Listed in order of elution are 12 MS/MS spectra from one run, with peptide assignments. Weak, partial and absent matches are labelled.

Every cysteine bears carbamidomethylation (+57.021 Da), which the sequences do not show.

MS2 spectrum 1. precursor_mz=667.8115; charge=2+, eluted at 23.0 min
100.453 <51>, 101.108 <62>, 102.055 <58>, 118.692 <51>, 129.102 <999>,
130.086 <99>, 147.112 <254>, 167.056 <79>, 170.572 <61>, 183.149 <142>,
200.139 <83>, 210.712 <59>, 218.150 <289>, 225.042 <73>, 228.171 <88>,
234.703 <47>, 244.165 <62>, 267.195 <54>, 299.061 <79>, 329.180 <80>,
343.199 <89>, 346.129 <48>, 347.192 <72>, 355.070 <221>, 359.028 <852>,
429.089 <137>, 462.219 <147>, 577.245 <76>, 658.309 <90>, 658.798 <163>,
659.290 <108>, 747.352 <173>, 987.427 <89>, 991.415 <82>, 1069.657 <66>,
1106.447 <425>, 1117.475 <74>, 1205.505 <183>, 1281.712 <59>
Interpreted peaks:
a1	101.108
Imm-E	102.055
y1-H2O	129.102
y1-NH3	130.086
y1	147.112
y2-H2O	200.139
y2	218.150
b2	228.171
y3-H2O	329.180
b3	343.199
y3	347.192
y4	462.219
y5	577.245
p-H2O++	658.309
p-NH3++	658.798
y7	747.352
b9	987.427
y9	991.415
y10	1106.447
y11	1205.505
Best match: KVDEDGIDDEAK as its M+1 isotope
Certainty: 99%
Competing matches: -
Backbone bonds with an ion: 9 of 11; Taxon: Marchantia polymorpha

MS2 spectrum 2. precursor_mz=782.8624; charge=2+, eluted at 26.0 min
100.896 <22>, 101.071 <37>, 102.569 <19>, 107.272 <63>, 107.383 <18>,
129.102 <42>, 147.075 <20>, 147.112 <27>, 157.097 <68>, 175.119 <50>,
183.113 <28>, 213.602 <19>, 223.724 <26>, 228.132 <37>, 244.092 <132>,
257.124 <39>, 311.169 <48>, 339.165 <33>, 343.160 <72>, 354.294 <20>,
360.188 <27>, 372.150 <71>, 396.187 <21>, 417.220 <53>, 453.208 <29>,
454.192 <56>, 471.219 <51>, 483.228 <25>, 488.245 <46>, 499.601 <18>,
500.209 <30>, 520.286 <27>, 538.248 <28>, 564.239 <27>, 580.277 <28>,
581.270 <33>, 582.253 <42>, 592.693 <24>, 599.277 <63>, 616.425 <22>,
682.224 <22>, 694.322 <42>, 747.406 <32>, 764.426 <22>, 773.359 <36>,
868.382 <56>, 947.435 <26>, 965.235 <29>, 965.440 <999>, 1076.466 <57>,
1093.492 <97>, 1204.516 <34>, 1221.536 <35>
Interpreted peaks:
Imm-Q	101.071
a2	129.102
b2	157.097
y1	175.119
b3	228.132
int(DQ)	244.092
int(QQ)	257.124
b4	343.160
int(DQQ)	372.150
y4	417.220
b5-H2O	453.208
b5-NH3	454.192
b5	471.219
y9++	483.228
y10-H2O++	538.248
y5	580.277
b6-H2O	581.270
b6-NH3	582.253
b6	599.277
y6	694.322
p-H2O++	773.359
y8	868.382
y9-H2O	947.435
y9	965.440
y10-NH3	1076.466
y10	1093.492
b12	1204.516
Best match: VGADQQPSSNYGGQR as its M+1 isotope
Certainty: 99%
Competing matches: -
Backbone bonds with an ion: 11 of 14

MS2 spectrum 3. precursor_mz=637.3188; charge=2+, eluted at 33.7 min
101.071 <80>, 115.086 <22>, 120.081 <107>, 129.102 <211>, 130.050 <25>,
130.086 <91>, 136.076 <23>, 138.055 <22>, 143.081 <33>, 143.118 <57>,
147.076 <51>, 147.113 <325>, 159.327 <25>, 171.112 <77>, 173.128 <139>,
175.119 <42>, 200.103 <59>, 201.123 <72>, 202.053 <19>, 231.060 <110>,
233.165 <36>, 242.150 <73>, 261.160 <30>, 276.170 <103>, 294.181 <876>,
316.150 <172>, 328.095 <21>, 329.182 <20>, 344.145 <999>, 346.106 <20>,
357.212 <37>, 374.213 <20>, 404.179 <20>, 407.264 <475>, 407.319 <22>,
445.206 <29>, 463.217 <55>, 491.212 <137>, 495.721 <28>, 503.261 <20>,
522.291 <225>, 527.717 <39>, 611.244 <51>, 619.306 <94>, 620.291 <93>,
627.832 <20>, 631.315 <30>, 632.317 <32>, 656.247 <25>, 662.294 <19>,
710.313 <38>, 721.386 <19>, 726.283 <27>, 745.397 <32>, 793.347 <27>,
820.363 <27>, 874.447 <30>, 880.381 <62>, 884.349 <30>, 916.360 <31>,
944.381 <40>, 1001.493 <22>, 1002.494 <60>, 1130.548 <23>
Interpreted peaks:
Imm-Q	101.071
a2	115.086
b2	143.081
y1	175.119
b3	200.103
y4	374.213
y5	503.261
y6	631.315
y6 isotope	632.317
y10	1001.493
y10 isotope	1002.494
Best match: AAGAGAELQEAGAR as its M+2 isotope
Certainty: 50%
Competing matches: another sequence or form - 50%

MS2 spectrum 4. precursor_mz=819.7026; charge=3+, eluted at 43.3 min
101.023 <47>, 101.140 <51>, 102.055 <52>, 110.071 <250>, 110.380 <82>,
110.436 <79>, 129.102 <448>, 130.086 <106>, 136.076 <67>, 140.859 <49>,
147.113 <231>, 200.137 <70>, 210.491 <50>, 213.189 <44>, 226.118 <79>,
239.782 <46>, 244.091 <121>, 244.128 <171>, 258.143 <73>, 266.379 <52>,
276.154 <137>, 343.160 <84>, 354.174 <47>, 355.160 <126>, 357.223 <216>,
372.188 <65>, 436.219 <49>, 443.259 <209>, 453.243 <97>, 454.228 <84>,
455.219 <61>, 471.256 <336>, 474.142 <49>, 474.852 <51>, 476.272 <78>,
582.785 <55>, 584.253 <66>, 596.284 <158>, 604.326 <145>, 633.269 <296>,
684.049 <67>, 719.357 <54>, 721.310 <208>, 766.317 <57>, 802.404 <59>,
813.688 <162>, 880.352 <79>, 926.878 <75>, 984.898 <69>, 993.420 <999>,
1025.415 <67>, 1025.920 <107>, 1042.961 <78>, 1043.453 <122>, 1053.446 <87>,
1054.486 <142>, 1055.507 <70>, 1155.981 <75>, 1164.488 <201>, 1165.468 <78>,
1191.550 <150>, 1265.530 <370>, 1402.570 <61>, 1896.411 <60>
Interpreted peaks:
Imm-E	102.055
Imm-H	110.071
y1-H2O	129.102
y1-NH3	130.086
y1	147.113
b2-H2O	226.118
int(DQ)	244.091
b2	244.128
y2-H2O	258.143
y2	276.154
int(DQV)	343.160
b3-H2O	354.174
b3-NH3	355.160
b3	372.188
a4	443.259
b4-H2O	453.243
b4-NH3	454.228
b4	471.256
y4	476.272
int(PEVEE)	584.253
b10++	596.284
y6	604.326
y12++	633.269
y7	719.357
int(PEVEEH)	721.310
y14++	766.317
p-NH3+++	813.688
b16++	926.878
y18-NH3++	984.898
y18++	993.420
b19-H2O++	1025.415
b19-NH3++	1025.920
y19++	1042.961
y10	1053.446
b9	1054.486
y21-NH3++	1155.981
y21++	1164.488
b10	1191.550
y12	1265.530
y13	1402.570
Best match: KDQVPEVEEHPDCSSDGASLEK as its M+1 isotope
Certainty: 99%
Competing matches: -
Backbone bonds with an ion: 13 of 21

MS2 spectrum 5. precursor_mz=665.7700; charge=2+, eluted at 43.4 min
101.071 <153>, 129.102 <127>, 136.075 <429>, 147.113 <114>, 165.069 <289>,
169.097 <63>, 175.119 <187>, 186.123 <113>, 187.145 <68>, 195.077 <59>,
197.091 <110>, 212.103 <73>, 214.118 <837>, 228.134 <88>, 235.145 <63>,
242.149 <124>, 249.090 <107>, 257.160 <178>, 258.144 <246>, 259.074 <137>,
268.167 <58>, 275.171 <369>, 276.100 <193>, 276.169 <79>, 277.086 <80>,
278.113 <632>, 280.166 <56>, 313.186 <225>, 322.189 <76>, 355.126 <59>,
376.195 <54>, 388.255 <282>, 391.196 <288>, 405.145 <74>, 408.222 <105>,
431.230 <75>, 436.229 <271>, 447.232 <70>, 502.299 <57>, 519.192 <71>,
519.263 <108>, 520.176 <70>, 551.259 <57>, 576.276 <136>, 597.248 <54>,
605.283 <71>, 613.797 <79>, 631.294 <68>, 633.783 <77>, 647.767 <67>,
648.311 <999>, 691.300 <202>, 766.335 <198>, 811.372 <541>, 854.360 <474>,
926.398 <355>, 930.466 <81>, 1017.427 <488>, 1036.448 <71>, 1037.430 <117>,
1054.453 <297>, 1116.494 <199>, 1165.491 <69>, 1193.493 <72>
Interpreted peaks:
Imm-Q	101.071
Imm-Y	136.075
y1	175.119
a2	249.090
b2-H2O	259.074
b2	277.086
y2	322.189
b3	405.145
y3	436.229
b4	520.176
y4	551.259
y5-NH3	631.294
y5	648.311
y6	811.372
y7	926.398
y8-H2O	1036.448
y8-NH3	1037.430
y8	1054.453
y9-H2O	1165.491
Best match: M[+15.9949]Q[+0.9840]QDYPDNFR
Certainty: 98%
Competing matches: -
Backbone bonds with an ion: 8 of 9; Taxon: Marchantia polymorpha

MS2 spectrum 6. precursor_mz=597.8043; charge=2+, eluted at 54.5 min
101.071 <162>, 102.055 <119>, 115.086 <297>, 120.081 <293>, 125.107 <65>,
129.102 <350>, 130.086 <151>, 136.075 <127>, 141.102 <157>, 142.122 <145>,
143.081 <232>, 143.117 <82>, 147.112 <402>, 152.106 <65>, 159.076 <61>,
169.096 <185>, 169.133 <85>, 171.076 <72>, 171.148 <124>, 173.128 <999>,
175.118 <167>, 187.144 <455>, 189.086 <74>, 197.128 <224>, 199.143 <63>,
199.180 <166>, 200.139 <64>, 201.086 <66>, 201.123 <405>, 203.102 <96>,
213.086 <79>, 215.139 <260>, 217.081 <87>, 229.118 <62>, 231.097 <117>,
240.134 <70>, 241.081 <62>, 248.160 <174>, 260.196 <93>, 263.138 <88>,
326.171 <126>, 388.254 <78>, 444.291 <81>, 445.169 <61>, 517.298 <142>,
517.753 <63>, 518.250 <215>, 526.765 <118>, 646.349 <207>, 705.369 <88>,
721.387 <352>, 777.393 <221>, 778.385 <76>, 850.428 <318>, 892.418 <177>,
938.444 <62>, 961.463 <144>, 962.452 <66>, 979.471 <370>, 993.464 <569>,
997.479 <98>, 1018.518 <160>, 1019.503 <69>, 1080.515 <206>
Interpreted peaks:
Imm-Q	101.071
Imm-E	102.055
Imm-F	120.081
y1-H2O	129.102
y1-NH3	130.086
y1	147.112
a2	187.144
b2-H2O	197.128
b2	215.139
y2	260.196
b3-H2O	326.171
y3	388.254
y4	517.298
y5-H2O	646.349
y6	721.387
y7	850.428
y8-H2O	961.463
y8-NH3	962.452
y8	979.471
y9	1080.515
Best match: LTEEGFEQIK as its M+1 isotope
Certainty: 90%
Competing matches: -
Backbone bonds with an ion: 8 of 9; Taxon: Marchantia polymorpha

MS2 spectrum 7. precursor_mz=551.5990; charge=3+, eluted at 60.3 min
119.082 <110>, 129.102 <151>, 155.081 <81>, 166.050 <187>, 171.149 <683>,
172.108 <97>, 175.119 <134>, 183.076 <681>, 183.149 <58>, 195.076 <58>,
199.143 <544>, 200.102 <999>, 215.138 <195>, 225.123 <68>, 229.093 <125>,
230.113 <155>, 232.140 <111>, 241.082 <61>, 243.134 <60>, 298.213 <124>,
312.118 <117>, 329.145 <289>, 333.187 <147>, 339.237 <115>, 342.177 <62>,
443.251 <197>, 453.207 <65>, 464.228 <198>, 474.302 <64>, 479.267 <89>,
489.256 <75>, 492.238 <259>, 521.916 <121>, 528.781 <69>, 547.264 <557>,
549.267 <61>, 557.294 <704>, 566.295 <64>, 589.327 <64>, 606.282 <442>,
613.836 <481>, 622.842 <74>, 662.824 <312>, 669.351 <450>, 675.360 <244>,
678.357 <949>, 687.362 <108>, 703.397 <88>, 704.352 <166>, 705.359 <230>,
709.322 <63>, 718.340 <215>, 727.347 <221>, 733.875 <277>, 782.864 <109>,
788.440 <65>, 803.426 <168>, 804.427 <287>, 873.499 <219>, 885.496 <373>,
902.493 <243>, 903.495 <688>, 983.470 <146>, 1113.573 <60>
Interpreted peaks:
a2	172.108
y1	175.119
b2-NH3	183.076
b2	200.102
int(EL-CO)	215.138
int(EL-H2O)	225.123
int(GGN)	229.093
y2	232.140
int(EL)	243.134
b3-NH3	312.118
b3	329.145
y3	333.187
int(PLK)	339.237
int(LGGN)	342.177
y8-H3PO4++	443.251
y4	464.228
y8++	492.238
y10-H3PO4++	528.781
y5-H3PO4	547.264
y11-H3PO4++	557.294
y11++	606.282
y12-H3PO4++	613.836
y12++	662.824
y6-H3PO4	675.360
y13-H3PO4++	678.357
y13-H2O++	718.340
y13++	727.347
y14-NH3++	782.864
y7-H3PO4	788.440
y8-H3PO4	885.496
y8	983.470
y11-H3PO4	1113.573
Best match: AQELGGNPLKT[+79.9663]MTGR
Certainty: 99%
Competing matches: -
Backbone bonds with an ion: 8 of 14; Taxon: Marchantia polymorpha

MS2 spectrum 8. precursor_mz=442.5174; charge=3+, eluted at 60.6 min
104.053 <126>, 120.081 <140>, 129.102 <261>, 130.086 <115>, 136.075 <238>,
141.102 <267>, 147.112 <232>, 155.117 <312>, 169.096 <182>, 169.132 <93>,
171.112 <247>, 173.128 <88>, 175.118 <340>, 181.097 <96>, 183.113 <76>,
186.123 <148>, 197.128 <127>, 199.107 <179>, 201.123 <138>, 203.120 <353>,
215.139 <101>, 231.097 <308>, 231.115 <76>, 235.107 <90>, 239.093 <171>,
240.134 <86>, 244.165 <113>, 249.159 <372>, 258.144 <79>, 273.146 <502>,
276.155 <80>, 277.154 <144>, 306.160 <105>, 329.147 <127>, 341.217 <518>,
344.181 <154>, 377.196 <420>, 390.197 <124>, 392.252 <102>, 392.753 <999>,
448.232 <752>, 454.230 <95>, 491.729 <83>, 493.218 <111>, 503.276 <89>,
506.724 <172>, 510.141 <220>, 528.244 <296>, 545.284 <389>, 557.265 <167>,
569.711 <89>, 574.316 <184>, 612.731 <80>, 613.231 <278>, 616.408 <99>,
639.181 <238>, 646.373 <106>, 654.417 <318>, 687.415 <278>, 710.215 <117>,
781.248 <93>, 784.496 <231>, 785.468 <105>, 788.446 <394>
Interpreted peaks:
Imm-M	104.053
y1	175.118
a2	201.123
int(AAP)	240.134
y5++	273.146
y2	306.160
y7++	344.181
y3	377.196
y4	448.232
b4	510.141
y5	545.284
b5	639.181
b6	710.215
b7	781.248
Best match: LDDLEAAPAAMR, carrying an iron(III) ion in place of three protons (+52.911 Da) at an undetermined site
Certainty: 90%
Competing matches: -
Taxon: Marchantia polymorpha

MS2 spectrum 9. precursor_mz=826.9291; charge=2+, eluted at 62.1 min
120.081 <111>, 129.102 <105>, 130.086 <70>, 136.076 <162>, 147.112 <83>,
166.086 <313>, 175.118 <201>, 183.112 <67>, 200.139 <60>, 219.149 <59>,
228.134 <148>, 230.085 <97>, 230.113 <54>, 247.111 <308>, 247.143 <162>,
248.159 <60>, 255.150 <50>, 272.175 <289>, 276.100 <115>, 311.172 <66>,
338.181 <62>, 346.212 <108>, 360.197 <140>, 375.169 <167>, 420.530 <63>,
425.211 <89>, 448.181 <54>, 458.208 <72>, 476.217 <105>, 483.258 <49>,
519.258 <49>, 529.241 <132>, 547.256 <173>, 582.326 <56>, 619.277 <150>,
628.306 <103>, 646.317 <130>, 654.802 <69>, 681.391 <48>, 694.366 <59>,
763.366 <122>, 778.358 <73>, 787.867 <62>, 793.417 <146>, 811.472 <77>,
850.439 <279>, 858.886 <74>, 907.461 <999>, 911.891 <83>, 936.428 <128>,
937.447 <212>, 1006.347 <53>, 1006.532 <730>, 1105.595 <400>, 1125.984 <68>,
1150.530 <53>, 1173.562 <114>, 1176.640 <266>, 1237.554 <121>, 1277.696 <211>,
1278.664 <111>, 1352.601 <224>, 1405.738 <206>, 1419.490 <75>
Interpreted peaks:
Imm-Y	136.076
y1	175.118
b2-CH4SO	183.112
int(QT)	230.113
b2	247.111
int(M[+15.9949]Q)	276.100
b3-CH4SO	311.172
y2	338.181
b3	375.169
y3	425.211
int(M[+15.9949]QTA)	448.181
b4-H2O	458.208
b4	476.217
b5-CH4SO	483.258
a5	519.258
b5-H2O	529.241
b5	547.256
b6-CH4SO	582.326
b6-H2O	628.306
b6	646.317
b7-CH4SO	681.391
y14-H2O++	694.366
y7	793.417
y8	850.439
y9	907.461
y10	1006.532
y11	1105.595
y12	1176.640
y13	1277.696
y14	1405.738
Best match: VM[+15.9949]QTAVVGGPTGLSYR as its M+1 isotope
Certainty: 99%
Competing matches: -
Backbone bonds with an ion: 11 of 15

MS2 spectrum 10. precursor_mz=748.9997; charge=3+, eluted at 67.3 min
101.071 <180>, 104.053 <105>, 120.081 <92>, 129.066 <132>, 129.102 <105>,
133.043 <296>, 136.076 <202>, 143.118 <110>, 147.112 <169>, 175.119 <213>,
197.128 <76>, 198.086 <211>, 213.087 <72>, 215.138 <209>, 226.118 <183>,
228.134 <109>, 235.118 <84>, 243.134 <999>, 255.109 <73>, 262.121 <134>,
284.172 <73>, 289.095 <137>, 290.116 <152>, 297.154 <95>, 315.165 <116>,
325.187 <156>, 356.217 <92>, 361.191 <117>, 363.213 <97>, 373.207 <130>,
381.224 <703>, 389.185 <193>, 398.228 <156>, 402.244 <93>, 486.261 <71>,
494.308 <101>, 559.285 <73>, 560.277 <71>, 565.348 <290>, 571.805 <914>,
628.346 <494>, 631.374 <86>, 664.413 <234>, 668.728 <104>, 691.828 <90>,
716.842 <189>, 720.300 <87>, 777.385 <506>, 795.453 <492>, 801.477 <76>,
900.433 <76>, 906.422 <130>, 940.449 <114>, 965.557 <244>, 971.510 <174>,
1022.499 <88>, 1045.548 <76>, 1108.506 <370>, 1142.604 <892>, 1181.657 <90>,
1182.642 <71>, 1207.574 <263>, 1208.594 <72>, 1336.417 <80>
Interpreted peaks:
a2	101.071
Imm-M	104.053
b2	129.066
y1-H2O	129.102
Imm-C(cam)	133.043
y1	147.112
y2	284.172
b3	289.095
y3-H2O	363.213
y3	381.224
y7++	398.228
y4	494.308
y5	565.348
y6	664.413
y7	795.453
y9	965.557
Best match: GACGCEENTGDGAGIMVALPHK as its M+1 isotope
Certainty: 90%
Competing matches: -
Backbone bonds with an ion: 10 of 21

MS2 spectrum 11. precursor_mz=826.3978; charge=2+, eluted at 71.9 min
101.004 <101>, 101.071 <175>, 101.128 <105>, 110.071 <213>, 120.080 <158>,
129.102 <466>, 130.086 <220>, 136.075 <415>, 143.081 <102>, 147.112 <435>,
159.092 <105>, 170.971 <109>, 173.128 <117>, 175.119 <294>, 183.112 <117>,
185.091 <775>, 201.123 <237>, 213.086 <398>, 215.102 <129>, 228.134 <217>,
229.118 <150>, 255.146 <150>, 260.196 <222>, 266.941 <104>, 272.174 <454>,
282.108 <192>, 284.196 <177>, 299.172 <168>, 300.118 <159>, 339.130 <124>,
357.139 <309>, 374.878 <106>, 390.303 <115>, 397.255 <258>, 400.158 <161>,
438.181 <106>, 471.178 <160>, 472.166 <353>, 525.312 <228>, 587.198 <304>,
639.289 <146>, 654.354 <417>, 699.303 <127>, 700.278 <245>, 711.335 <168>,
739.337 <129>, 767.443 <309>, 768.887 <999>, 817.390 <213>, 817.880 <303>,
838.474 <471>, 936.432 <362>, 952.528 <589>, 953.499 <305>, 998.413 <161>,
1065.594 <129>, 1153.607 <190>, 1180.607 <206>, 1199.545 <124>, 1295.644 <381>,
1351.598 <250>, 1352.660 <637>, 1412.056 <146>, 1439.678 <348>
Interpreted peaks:
Imm-Q	101.071
Imm-H	110.071
y1-H2O	129.102
y1-NH3	130.086
y1	147.112
a2	185.091
int(DI-CO)	201.123
b2	213.086
int(IN)	228.134
int(DI)	229.118
y2	260.196
b3-H2O	282.108
int(INA)	299.172
b3	300.118
b4-H2O	339.130
b4	357.139
y3	397.255
b5	472.166
y4	525.312
b6	587.198
y5	654.354
b7	700.278
y6	767.443
y14++	768.887
p-H2O++	817.390
p-NH3++	817.880
y7	838.474
y8	952.528
y9	1065.594
y11	1295.644
y12	1352.660
Best match: DPSGN[+0.9840]DINALEQHIK
Certainty: 98%
Competing matches: -
Backbone bonds with an ion: 14 of 14; Taxon: Marchantia polymorpha

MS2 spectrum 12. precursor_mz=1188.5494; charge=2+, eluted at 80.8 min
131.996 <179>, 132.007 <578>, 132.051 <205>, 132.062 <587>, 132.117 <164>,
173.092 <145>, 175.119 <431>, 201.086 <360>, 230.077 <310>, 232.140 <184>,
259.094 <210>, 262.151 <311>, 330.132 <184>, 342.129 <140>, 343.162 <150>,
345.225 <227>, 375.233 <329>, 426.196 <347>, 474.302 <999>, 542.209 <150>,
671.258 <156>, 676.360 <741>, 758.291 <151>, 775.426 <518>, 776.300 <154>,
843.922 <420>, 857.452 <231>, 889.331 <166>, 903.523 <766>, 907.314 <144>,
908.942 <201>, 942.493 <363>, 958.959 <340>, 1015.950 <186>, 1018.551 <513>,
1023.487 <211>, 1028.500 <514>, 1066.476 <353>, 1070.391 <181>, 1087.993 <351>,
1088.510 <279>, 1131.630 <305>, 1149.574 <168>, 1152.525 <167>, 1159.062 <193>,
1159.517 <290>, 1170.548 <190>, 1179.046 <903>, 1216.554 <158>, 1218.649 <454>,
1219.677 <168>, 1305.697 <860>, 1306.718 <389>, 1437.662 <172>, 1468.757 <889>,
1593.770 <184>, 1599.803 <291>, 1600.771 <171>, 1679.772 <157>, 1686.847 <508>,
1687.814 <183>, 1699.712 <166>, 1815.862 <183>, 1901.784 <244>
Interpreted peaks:
a2	173.092
y1	175.119
b2	201.086
y2	262.151
b3	330.132
y3	375.233
y4	474.302
b5-H2O	542.209
b6-H2O	671.258
y6	676.360
b7-H2O	758.291
y7	775.426
b7	776.300
y15++	843.922
b8-H2O	889.331
y8	903.523
y17++	958.959
y9	1018.551
y18++	1023.487
b9	1070.391
y19++	1087.993
y10	1131.630
y20++	1152.525
p-H2O++	1179.046
y11	1218.649
y12	1305.697
y13	1468.757
y14	1599.803
y15	1686.847
b15	1699.712
y16	1815.862
b17	1901.784
Best match: AEEETESMYSSIDKVSDVISR as its M+1 isotope
Certainty: 99%
Competing matches: -
Backbone bonds with an ion: 19 of 20; Taxon: Marchantia polymorpha

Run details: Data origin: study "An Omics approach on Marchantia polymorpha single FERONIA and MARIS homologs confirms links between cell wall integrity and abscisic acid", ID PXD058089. Sample from Marchantia polymorpha. The sample: run type: fraction series; material: thallus with rhizoids; pooled conditions: Tak-1, Tak-2, Mpfer-1, Mpmri-1; extract: strong cation exchange fractionation; fraction: SCX fraction 5. The digestion used trypsin. Instrument: Q Exactive Plus; fragmentation: HCD.